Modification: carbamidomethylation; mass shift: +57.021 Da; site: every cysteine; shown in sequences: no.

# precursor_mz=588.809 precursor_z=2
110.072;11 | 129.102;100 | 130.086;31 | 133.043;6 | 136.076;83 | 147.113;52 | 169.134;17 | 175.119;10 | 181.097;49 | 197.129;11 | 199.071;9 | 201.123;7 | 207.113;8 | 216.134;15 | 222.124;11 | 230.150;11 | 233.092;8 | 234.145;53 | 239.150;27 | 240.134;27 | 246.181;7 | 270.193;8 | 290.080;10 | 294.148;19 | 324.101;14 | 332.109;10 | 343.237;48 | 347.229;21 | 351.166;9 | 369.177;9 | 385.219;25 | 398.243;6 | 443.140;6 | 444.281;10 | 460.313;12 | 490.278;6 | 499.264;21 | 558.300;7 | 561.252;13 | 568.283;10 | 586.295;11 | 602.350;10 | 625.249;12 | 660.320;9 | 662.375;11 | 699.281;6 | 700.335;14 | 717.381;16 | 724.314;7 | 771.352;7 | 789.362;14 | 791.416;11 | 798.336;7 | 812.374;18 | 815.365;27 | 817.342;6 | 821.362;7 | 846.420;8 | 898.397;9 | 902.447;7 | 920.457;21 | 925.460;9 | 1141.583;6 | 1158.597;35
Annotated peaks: 129.102 y1-H2O, 234.145 y2, 147.113 y1, 130.086 y1-NH3, 239.150 b2-H2O, 240.134 b2-NH3, 920.457 y8, 347.229 y3, 812.374 b7-H2O, 216.134 y2-H2O, 460.313 y4, 791.416 y7, 662.375 y6, 332.109 int ESD, 925.460 b8-H2O, 369.177 b3-NH3, 902.447 y8-H2O
ID: QKEESDILSK (confident)
PTMs: none | Theoretical neutral mass: 1175.6034 Da | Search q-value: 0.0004

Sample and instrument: Species in the dataset: Spodoptera frugiperda and Trichoplusia ni. Sample details: strain: Sf21; material: cells; extract: tryptic peptides, high pH reversed-phase prefractionated; method: MaxQuant Andromeda peak list, HCD FTMS. Protein cleavage by trypsin. Fragment m/z values are singly charged equivalents where a charge could be assigned, and as recorded otherwise.